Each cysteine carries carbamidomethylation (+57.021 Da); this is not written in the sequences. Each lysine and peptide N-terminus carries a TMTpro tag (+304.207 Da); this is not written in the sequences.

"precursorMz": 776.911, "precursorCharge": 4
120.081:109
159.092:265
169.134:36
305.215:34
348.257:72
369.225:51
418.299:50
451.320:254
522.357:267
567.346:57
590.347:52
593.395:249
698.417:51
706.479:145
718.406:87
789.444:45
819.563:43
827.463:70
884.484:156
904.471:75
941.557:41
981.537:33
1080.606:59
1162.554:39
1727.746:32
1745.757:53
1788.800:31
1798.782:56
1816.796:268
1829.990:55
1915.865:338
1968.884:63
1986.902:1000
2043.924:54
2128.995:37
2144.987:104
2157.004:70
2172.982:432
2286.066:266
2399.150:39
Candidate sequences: unassigned
Observed mass: 3103.615 Da

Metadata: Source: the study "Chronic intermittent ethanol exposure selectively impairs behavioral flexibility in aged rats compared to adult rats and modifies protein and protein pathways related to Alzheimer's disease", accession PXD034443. The sample analysed here came from Rattus norvegicus. enzyme=trypsin. The measurements were made on Q Exactive HF.